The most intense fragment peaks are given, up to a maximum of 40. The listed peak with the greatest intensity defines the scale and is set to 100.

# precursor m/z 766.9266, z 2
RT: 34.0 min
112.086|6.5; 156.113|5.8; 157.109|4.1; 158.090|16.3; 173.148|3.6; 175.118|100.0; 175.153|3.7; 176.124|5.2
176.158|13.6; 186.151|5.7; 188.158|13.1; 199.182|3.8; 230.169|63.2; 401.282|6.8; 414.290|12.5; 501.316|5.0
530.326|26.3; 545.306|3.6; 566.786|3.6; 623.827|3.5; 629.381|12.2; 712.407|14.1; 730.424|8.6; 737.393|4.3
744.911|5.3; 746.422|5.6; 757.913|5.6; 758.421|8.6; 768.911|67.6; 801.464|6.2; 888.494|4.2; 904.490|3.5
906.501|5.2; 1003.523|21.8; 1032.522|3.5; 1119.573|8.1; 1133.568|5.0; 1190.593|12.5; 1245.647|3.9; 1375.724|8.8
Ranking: {"(tmt)-LASQTASDELLR": "confident, 99%"}
Mods: a TMT 6/10/11-plex tag on the N-terminus | Precursor mass error: -1.5 ppm | Intensity explained: 67% | Bond coverage: 11 of 11 | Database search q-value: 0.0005 | From protein: Uncharacterized protein (HaLaN_29962, A0A6A0AEA7) | Residues whose order the peaks leave open: none
Interpreted peaks:
m/z 175.118: y1
m/z 401.282: y3
m/z 530.326: y4
m/z 1032.522: y9
m/z 1119.573: y10
m/z 1190.593: y11
m/z 414.290: b2
m/z 501.316: b3
m/z 629.381: b4
m/z 730.424: b5
m/z 801.464: b6
m/z 888.494: b7
m/z 1003.523: b8
m/z 1245.647: b10
m/z 157.109: y1-H2O
m/z 158.090: y1-NH3
m/z 712.407: b5-H2O
m/z 757.913: prec-H2O^2
m/z 758.421: prec-NH3^2
m/z 112.086: imm. R-NH3
m/z 230.169: tag ion

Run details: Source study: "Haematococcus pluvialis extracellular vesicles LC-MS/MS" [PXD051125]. The sample: organism: Haematococcus pluvialis; material: extracellular vesicles from culture medium; treatment: high light (350 µmol/m2/s) and sodium acetate (45 mM) stress; extract: exosome protein extraction kit, tryptic peptides; method: TMT labelling, HPLC fractionation, LC-MS/MS. The protease here was trypsin.